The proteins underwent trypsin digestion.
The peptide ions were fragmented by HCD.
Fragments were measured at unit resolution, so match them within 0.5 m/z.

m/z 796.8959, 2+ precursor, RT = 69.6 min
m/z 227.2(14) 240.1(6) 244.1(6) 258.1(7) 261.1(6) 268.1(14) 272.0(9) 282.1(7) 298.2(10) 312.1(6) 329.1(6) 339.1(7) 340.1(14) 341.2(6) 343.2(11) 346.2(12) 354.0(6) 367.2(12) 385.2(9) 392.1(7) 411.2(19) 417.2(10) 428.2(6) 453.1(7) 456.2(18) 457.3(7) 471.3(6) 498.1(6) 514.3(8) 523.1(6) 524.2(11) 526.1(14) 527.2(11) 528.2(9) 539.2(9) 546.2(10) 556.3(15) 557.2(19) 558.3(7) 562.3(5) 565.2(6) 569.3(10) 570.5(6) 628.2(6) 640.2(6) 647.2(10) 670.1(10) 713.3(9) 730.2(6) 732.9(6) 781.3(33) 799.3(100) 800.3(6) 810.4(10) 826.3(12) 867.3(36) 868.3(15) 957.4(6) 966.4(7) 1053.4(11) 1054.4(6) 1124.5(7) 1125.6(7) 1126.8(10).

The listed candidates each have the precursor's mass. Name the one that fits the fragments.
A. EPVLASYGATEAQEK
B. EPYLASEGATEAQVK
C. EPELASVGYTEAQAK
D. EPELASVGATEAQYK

Answer: C (EPELASVGYTEAQAK). Count the b and y ions that match: 2 for A, 2 for B, 11 for C and 7 for D.

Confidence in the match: 99%
Labelled peaks: b2 = 227.2, y3-NH3 = 329.1, y3 = 346.2, y4 = 417.2, y5 = 546.2, y6 = 647.2, y7 = 810.4, y8 = 867.3, y8 isotope = 868.3, y9 = 966.4, y10 = 1053.4, y10 isotope = 1054.4, y11 = 1124.5